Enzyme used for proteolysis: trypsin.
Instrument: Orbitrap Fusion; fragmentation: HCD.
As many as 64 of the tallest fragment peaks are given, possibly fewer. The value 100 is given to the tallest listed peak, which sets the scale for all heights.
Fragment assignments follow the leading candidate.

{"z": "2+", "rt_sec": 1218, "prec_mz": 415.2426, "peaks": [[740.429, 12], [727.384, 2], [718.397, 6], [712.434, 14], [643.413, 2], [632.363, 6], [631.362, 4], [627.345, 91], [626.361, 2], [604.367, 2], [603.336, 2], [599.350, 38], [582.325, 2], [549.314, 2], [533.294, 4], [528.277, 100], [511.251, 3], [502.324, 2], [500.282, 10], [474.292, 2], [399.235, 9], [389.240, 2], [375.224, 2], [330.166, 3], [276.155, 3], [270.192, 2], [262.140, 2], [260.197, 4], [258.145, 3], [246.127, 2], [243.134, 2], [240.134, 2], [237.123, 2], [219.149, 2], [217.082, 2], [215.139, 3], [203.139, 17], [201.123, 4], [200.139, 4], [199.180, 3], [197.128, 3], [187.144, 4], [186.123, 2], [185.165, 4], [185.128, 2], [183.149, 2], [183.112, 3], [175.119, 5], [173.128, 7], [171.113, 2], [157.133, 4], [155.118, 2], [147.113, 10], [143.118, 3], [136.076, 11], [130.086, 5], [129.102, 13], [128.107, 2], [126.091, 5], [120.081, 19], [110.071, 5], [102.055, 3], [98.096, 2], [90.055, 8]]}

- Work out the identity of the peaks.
  y1 = 90.055 | y2 = 203.139 | b2 = 270.192 | b3 = 399.235 | b4 = 528.277 | b5 = 627.345 | b6 = 740.429 | y2-H2O = 185.128 | b4-NH3 = 511.251 | a4 = 500.282 | a5 = 599.350 | a6 = 712.434 | int IE-CO = 215.139 | int IE = 243.134 | imm E = 102.055

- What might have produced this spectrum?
  RIEEVLA
Match confidence: 0.98

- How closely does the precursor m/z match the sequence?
  theoretical_mz=415.2425; error=+0.2 ppm.

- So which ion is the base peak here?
  Identity of m/z 528.277: b4 - the first 4 residues (RIEE), charge 1+.